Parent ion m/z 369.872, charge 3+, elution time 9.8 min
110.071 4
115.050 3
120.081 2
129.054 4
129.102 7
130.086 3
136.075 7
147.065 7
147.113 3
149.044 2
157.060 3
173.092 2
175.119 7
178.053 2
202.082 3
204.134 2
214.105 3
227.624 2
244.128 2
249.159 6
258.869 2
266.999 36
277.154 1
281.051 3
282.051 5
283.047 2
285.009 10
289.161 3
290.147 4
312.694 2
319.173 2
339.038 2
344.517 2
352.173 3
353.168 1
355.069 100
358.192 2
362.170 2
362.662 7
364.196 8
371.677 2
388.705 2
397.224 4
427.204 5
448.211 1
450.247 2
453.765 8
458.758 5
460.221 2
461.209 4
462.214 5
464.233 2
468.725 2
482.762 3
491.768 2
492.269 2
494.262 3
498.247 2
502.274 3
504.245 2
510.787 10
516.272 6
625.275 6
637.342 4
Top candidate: SNIRPLHDR 0.99
Mods: none; Chemical formula: C46H78N18O14; Monoisotopic mass: 1106.5945 Da; Matched intensity: 19%; Bond coverage: 7 of 8; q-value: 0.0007; Measured neutral mass: 1106.594 Da; Residues the ladder does not order: P5-L6
Assigned peaks:
110.071 4 H immonium
115.050 3 none
120.081 2 none
129.054 4 none
129.102 7 none
130.086 3 none
136.075 7 none
147.065 7 none
147.113 3 none
149.044 2 none
157.060 3 none
173.092 2 none
175.119 7 y1
178.053 2 none
202.082 3 b2
204.134 2 none
214.105 3 y3++
227.624 2 b4-NH3++
244.128 2 none
249.159 6 none
258.869 2 none
266.999 36 none
277.154 1 none
281.051 3 none
282.051 5 none
283.047 2 none
285.009 10 none
289.161 3 none
290.147 4 y2
312.694 2 none
319.173 2 y5++
339.038 2 none
344.517 2 none
352.173 3 none
353.168 1 none
355.069 100 none
358.192 2 none
362.170 2 none
362.662 7 none
364.196 8 precursor-NH3+++
371.677 2 none
388.705 2 none
397.224 4 y6++
427.204 5 y3
448.211 1 none
450.247 2 none
453.765 8 y7++
458.758 5 none
460.221 2 none
461.209 4 none
462.214 5 none
464.233 2 none
468.725 2 none
482.762 3 none
491.768 2 none
492.269 2 none
494.262 3 none
498.247 2 none
502.274 3 y8-NH3++
504.245 2 none
510.787 10 y8++
516.272 6 none
625.275 6 none
637.342 4 y5

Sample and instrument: Recorded for this sample: material: biological traces on historical clothing; extract: SDS-PAGE single band, trypsin digest. The digest was prepared with trypsin. The instrument used was Orbitrap Astral.